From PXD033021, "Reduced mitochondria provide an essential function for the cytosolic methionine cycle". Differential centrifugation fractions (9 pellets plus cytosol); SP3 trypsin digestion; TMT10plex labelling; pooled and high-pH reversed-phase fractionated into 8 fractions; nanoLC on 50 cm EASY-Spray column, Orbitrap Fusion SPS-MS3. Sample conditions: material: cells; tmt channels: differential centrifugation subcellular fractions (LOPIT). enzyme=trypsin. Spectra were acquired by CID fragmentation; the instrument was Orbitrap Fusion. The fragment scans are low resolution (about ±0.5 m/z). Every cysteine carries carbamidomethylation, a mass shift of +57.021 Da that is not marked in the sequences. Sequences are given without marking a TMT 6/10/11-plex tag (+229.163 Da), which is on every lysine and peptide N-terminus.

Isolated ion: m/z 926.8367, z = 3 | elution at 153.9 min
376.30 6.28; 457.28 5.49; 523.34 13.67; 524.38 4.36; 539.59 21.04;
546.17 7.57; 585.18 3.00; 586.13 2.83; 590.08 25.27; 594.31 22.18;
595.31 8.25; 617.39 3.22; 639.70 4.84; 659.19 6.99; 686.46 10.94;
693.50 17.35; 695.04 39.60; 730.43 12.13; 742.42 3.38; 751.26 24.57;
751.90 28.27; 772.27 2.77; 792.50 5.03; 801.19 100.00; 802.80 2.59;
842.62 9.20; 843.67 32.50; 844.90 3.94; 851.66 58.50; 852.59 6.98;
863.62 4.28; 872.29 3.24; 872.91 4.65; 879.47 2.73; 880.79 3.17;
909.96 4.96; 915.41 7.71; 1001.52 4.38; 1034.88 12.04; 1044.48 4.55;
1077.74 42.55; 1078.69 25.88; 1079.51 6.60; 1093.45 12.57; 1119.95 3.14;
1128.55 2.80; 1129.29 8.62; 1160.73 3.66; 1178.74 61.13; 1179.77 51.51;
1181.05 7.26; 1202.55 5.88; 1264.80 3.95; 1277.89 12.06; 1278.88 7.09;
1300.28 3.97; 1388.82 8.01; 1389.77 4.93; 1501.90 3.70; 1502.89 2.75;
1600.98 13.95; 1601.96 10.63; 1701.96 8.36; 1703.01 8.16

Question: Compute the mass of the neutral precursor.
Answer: Applying (m/z − 1.00728) × 3 yields 2777.488 Da.

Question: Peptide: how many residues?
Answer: Number of residues: 21.

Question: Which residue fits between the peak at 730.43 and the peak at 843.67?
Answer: The gap is 113.24, which matches leucine or isoleucine (L/I), residue mass 113.08.

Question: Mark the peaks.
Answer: 376.30 (y1 +K) | 523.34 (y2 +F) | 594.31 (y3 +A) | 693.50 (y4 +V) | 879.47 (y5 +W) | 1077.74 (y7 +PT) | 539.59 (y7^2) | 1178.74 (y8 +T) | 590.08 (y8^2) | 1277.89 (y9 +V) | 639.70 (y9^2) | 457.28 (b2 +QV) | 617.39 (b3 +C) | 730.43 (b4 +I) | 843.67 (b5 +L) | 1044.48 (b7 +SN) | 1388.82 (b11) | 695.04 (b11^2) | 1501.90 (b12 +L) | 751.26 (b12^2) | 1600.98 (b13 +V) | 801.19 (b13^2) | 1701.96 (b14 +T) | 851.66 (b14^2) | 1093.45 (b18^2) | 1128.55 (b19^2 +A) | 1160.73 (y8-H2O) | 742.42 (b12-H2O^2) | 842.62 (b14-H2O^2) | 1034.88 (b17-H2O^2) | 524.38 (y2 isotope) | 595.31 (y3 isotope) | 1078.69 (y7 isotope) | 1179.77 (y8 isotope) | 1278.88 (y9 isotope) | 1389.77 (b11 isotope) | 1502.89 (b12 isotope) | 1601.96 (b13 isotope) | 1703.01 (b14 isotope)

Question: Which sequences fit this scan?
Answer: QVCILSNDGGDLVTPTWVAFK
Est. probability: 0.99